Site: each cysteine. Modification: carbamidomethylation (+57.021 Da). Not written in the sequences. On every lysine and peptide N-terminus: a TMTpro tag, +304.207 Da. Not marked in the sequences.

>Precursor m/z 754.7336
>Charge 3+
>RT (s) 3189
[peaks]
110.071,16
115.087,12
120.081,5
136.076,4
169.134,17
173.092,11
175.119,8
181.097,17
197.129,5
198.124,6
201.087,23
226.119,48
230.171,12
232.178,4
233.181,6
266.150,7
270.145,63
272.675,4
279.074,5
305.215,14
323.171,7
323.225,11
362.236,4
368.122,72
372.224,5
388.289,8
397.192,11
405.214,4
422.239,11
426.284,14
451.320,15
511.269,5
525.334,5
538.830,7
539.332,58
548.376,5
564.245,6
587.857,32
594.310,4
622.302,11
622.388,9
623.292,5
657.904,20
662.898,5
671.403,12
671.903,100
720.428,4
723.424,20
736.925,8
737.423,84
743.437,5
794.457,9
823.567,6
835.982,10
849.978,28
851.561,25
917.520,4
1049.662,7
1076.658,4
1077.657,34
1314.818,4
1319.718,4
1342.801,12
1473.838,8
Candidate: GGKPEPPAMPQPVPT[Phospho]A
Posterior probability: 0.99
Mods: phosphorylation on T15; Chemical formula: C86[13C]14H163N20[15N]4O30PS; Explained intensity: 71%; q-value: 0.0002; Source protein: Small ribosomal subunit protein uS3 (RPS3, P23396); Residues: 228-243; Precursor neutral mass: 2261.179 Da
Peak identities: y3+ (368.122), y5+ (564.245), b1+ (362.236), b3+ (851.561), b3++ (426.284), b5+ (1077.657), b5++ (539.332), b6++ (587.857), b8+ (1342.801), b8++ (671.903), b9+ (1473.838), b9++ (737.423), b11++ (849.978), y2-H3PO4+ (173.092), y3-H3PO4+ (270.145), b8-H2O++ (662.898), a3+ (823.567), a5+ (1049.662), internal PV-CO (169.134), internal PV (197.129), internal PQ-CO (198.124), internal PQ (226.119), internal PPA (266.150), internal PT[Phospho] (279.074), internal PQP (323.171), internal PPAM (397.192), internal PQPV (422.239), internal PPAMPQ (622.302), tag ion (305.215)

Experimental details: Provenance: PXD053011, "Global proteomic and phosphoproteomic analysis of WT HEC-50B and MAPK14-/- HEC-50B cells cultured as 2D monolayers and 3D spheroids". Organism(s): Homo sapiens. Sample details: strain: HEC-50B; material: cells; time: 12 days culture; extract: phosphopeptides (Fe-NTA enrichment); mixed conditions: wild type and MAPK14 knockout, 2D monolayer and 3D spheroid; fraction: 3. Proteolysis: trypsin. Instrument: Orbitrap Exploris 480, HCD.